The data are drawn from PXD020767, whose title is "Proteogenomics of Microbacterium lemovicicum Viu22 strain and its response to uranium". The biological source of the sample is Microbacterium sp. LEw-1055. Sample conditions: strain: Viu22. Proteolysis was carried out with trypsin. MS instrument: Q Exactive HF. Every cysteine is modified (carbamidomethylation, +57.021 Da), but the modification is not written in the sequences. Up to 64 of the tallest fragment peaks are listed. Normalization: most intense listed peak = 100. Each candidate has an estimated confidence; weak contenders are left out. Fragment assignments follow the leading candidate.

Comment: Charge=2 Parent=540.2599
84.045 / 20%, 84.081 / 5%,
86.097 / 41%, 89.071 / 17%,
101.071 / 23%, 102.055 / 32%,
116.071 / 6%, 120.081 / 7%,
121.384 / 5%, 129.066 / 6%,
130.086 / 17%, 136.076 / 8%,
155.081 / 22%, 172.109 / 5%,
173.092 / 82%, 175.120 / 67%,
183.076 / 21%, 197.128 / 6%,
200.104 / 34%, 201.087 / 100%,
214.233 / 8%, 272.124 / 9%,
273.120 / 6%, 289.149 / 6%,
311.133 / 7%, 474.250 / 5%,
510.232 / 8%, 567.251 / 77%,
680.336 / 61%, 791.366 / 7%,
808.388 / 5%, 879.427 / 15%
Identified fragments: b2 at 201.087; a2 at 173.092; y5 at 567.251; y1 at 175.120; y6 at 680.336; imm(L/I) at 86.097; internal-AQ at 200.104; imm(E) at 102.055; imm(Q) at 101.071; b2-H2O at 183.076; imm(E-H2O) at 84.045; y8 at 879.427; b3 at 272.124; y4 at 510.232; imm(Y) at 136.076; y7-NH3 at 791.366; y2-NH3 at 273.120; y7 at 808.388; internal-AQ-CO at 172.109
Candidate: AEAQLGGYDR
Est. probability: 0.99
Elemental formula: C45H70N14O17
Monoisotopic mass: 1078.5043 Da